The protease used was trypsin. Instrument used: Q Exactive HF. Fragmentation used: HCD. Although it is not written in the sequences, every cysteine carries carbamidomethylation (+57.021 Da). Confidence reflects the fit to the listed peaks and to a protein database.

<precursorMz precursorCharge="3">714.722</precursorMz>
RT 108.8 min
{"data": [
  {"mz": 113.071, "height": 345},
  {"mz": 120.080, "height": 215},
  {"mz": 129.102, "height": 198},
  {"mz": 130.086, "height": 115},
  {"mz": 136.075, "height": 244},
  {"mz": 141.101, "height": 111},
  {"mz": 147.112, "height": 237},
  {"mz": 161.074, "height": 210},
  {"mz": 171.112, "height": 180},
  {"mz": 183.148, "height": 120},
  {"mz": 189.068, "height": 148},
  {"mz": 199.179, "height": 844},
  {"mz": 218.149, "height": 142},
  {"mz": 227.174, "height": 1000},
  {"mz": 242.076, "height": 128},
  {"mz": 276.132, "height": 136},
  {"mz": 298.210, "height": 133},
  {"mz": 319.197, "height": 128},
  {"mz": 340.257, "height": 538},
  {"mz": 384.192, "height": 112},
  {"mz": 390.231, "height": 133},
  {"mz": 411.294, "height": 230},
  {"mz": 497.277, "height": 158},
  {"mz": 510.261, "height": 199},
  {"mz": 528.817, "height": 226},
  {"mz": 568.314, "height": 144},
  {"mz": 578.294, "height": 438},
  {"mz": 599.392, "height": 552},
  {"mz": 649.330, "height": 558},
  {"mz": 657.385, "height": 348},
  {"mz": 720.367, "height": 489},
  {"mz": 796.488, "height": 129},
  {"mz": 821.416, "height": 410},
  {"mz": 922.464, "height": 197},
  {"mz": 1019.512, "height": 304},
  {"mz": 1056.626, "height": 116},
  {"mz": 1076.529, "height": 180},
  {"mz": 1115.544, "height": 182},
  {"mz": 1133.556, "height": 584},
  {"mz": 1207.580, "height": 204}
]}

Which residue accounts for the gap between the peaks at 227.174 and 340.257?
A residue mass of 113.084, that of leucine or isoleucine (L/I), matches the observed gap of 113.083.

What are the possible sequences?
1. LLLLASNANVGGPTTAAGMATAK [secure]

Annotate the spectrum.
129.10: y1-H2O, 130.09: y1-NH3, 147.11: y1, 161.07: int. GM-CO, 189.07: int. GM, 199.18: a2, 218.15: y2, 227.17: b2, 298.21: int. LLA, 319.20: y3, 340.26: b3, 390.23: y4, 411.29: int. LLLA, 510.26: y11++, 578.29: y6, 649.33: y7, 720.37: y8, 796.49: b8, 821.42: y9, 922.46: y10, 1019.51: y11, 1076.53: y12, 1115.54: y13-H2O, 1133.56: y13

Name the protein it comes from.
Membrane protein YjcL (C24_LOCUS25337, A0A5S9YE24, Arabidopsis thaliana), residues 404 to 426; number of other genes with the same peptide: 1.

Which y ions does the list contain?
y1, y2, y3, y4, y6, y7, y8, y9, y10, y11, y12 and y13.